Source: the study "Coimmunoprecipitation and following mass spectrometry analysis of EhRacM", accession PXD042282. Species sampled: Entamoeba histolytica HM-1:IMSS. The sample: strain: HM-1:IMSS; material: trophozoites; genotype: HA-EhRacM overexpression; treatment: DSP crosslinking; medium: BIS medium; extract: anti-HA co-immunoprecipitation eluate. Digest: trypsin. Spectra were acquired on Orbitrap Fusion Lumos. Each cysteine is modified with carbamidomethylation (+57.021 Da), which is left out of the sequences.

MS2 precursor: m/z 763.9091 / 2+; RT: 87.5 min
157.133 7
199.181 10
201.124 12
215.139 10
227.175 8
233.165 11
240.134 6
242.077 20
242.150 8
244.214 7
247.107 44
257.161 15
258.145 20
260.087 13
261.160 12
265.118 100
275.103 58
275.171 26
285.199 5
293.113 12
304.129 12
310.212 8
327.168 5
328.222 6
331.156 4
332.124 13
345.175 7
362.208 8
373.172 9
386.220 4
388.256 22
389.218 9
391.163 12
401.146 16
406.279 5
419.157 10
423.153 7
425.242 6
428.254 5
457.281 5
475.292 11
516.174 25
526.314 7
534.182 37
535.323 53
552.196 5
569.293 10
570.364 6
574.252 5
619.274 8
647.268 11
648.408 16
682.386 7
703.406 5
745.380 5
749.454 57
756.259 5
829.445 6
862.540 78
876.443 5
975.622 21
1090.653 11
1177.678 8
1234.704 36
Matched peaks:
275.171 y2
388.256 y3
535.323 y4
648.408 y5
749.454 y6
862.540 y7
975.622 y8
1090.653 y9
1177.678 y10
1234.704 y11
293.113 b2
552.196 b5
257.161 y2-H2O
258.145 y2-NH3
275.103 b2-H2O
332.124 b3-H2O
419.157 b4-H2O
534.182 b5-H2O
647.268 b6-H2O
265.118 a2
199.181 internal-IL-CO
215.139 internal-LT
227.175 internal-IL
233.165 internal-IF-CO
242.077 internal-GSD-H2O
242.150 internal-LQ
260.087 internal-GSD
261.160 internal-IF
310.212 internal-ILT-H2O
328.222 internal-ILT
362.208 internal-TIF
373.172 internal-GSDI
389.218 internal-FLQ
423.153 internal-YGSD
475.292 internal-LTIF
Leading candidate: EYGSDILTIFLQK
Confidence: 99%
Modified residues: none
Elemental formula: C71H111N15O22
Calculated monoisotopic mass: 1525.8028 Da
Matched intensity: 75%
Cleavages seen: 10 of 12
Neutral mass: 1525.804 Da
Order not fixed by the main ion series: E1-Y2, Q12-K13